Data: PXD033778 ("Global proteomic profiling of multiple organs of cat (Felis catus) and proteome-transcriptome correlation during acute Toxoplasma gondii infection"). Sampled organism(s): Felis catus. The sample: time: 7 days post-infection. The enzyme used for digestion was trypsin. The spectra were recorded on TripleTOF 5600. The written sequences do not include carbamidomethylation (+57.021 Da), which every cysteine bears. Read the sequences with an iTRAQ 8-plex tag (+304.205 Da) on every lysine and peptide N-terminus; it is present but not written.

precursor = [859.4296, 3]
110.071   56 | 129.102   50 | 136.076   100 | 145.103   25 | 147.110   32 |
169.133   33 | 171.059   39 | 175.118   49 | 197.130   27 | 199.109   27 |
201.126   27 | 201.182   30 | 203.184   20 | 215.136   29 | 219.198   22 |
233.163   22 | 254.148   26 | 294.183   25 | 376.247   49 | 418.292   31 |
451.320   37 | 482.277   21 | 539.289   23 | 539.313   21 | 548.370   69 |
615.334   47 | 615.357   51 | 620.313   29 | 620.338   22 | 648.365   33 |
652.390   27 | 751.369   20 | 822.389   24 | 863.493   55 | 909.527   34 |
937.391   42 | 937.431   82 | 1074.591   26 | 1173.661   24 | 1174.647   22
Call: AEDMADLTCLNEASVLHNLR
Match confidence: good
Close rivals: none found
Modified residues: only the fixed ones; Calculated mass: 2575.2677 Da; Explained intensity: 27%; Backbone bonds with an ion: 9 of 19; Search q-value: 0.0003; Protein: Myosin heavy chain 14 (MYH14, A0ABI8A7B1); Residues: 108-127; Protein's organism: Felis catus; Precursor neutral mass: 2575.267 Da; Stretches of unproven order: E2-D3, L7-E12, A13-V15, H17-L19
What each peak is: 110.071 -> imm. H, 175.118 -> y1, 376.247 -> b1, 539.313 -> y4, 620.313 -> b3, 652.390 -> y5, 751.369 -> b4, 822.389 -> b5, 909.527 -> y8, 937.431 -> b6